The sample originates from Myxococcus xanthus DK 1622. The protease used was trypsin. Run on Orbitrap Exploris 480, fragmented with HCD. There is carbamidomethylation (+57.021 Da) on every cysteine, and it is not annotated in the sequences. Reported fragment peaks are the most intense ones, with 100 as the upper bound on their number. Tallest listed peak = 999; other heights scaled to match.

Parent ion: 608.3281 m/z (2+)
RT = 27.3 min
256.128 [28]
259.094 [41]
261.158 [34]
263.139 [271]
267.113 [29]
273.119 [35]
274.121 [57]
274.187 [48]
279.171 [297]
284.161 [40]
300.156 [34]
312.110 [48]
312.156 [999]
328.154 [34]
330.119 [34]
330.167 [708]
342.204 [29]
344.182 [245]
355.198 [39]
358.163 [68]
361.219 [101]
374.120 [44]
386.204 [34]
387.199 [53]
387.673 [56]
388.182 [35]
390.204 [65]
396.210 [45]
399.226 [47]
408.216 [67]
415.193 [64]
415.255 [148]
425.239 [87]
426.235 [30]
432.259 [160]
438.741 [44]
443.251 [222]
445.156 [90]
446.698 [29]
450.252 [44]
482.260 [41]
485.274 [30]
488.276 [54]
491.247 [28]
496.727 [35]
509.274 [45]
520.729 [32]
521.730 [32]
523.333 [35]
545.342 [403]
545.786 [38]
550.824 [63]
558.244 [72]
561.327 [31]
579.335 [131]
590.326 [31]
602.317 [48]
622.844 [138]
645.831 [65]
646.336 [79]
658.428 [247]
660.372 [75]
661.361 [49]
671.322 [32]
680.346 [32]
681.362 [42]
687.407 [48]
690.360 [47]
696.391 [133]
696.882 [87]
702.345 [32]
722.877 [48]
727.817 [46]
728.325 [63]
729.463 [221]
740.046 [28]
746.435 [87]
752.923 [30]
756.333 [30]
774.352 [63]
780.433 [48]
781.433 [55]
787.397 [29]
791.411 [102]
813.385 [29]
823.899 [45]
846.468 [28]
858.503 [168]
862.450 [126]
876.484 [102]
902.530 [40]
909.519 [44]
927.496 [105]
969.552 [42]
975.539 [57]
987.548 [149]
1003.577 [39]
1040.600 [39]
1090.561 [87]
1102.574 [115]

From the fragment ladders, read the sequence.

With m/z 608.3281 and charge 2+, the precursor has a neutral mass of 1214.642 Da.

y series, C-terminal end first, starting from the mass of water plus a proton (19.018):
y2 274.187: +255.169 = a gap that fits R + V (order open)
y3 361.219: +87.032 = S
y4 432.259: +71.040 = A
y5 545.342: +113.083 = L/I
y6 658.428: +113.086 = L/I
y7 729.463: +71.035 = A
y8 858.503: +129.040 = E
y9 987.548: +129.045 = E
y10 1102.574: +115.026 = D
What remains between the final y ion and the whole peptide (MH+)? 113.07 = L/I

b ladder from the N-terminus, baseline proton = 1.007:
b? 358.163: +357.156 = an unassigned stretch
b? 558.244: +200.081 = a gap that fits A + E (order open)
b? 671.322: +113.078 = L/I

Sequence with mass gaps: LDEEALLAS[255.169 Da]. I and L are not distinguished.

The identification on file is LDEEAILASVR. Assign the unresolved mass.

VR weighs 255.170, for the gap of 255.169.
Calculated mass 1214.651 Da; observed 1214.642 Da.

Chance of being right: 0.90
Assigned peaks:
m/z 274.187: y2
m/z 330.167: a3
m/z 358.163: b3
m/z 361.219: y3
m/z 374.120: DEE internal
m/z 432.259: y4
m/z 445.156: DEEA internal
m/z 485.274: y9-H2O 2+
m/z 545.342: y5
m/z 558.244: b5
m/z 658.428: y6
m/z 671.322: b6
m/z 729.463: y7
m/z 858.503: y8
m/z 969.552: y9-H2O
m/z 987.548: y9
m/z 1102.574: y10